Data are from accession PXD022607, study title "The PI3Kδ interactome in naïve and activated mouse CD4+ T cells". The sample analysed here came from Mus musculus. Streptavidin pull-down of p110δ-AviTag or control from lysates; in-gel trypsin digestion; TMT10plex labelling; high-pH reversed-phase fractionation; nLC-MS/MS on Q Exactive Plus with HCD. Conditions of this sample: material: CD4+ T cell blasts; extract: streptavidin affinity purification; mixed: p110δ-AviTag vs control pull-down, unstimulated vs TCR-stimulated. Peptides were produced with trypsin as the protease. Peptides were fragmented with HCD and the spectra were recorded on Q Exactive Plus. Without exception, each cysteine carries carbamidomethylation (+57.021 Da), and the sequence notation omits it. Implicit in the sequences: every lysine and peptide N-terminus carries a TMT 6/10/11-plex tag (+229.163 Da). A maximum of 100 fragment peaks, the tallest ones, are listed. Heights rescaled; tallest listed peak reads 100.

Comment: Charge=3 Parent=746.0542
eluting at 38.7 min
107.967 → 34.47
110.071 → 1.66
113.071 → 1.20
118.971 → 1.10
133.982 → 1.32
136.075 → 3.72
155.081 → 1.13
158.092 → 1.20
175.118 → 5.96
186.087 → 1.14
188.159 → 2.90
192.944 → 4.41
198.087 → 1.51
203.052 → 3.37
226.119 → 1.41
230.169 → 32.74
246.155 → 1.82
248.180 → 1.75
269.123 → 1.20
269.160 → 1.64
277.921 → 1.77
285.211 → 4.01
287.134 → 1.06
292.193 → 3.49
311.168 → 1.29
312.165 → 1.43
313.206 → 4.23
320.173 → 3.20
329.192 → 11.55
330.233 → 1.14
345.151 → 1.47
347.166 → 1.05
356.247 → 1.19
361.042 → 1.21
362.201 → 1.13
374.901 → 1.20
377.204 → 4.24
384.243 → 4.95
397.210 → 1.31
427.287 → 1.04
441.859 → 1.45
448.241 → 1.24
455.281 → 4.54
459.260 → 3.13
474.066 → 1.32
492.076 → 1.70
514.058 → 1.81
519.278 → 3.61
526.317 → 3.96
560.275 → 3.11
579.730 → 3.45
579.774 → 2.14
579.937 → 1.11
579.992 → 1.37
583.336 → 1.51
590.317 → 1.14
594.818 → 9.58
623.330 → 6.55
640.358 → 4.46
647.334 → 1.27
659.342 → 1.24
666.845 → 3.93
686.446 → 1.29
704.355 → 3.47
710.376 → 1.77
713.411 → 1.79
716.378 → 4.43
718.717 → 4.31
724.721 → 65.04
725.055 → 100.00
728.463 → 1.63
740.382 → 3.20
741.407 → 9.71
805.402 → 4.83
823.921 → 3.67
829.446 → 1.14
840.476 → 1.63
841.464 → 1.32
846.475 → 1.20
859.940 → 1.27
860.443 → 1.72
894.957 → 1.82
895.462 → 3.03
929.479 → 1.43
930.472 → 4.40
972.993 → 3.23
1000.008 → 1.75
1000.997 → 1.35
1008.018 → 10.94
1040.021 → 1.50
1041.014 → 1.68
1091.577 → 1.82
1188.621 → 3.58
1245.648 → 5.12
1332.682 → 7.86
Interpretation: M[Oxidation]AAAGGTVSGPSSACKPGR [0.99]
PTMs: oxidation on M1; Precursor error: -4.4 ppm; Bond coverage: 16 of 18; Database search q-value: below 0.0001; Protein match: E3 ubiquitin-protein ligase HECTD1 (Hectd1, Q69ZR2); Location: 240-258; Precursor neutral mass: 2235.141 Da; Stretches of unproven order: P17-G18
Interpreted peaks: 725.055 prec-CH4SO^3 isotope, 724.721 prec-CH4SO^3, 230.169 cleaved tag, 329.192 y3, 741.407 b7-CH4SO, 594.818 y9^2, 1332.682 y11, 623.330 y10^2, 175.118 y1, 1245.648 y10, 384.243 b2-CH4SO, 805.402 b7, 455.281 b3-CH4SO, 640.358 b6-CH4SO, 716.378 y12^2, 930.472 y18^2, 377.204 b1, 526.317 b4-CH4SO, 666.845 y11^2, 823.921 y15^2, 519.278 b3, 1188.621 y9, 704.355 b6, 740.382 prec-NH3^3, 459.260 y6^2, 895.462 y17^2 isotope, 894.957 y17^2, 1091.577 y8, 860.443 internal PSSACK, 840.476 b8-CH4SO, 583.336 b5-CH4SO, 312.165 y3-NH3, 686.446 y4, 647.334 b5, 448.241 b2, 158.092 y1-NH3, 846.475 y5, 829.446 y5-NH3, 186.087 internal AGG, 590.317 b4, 287.134 internal AGGT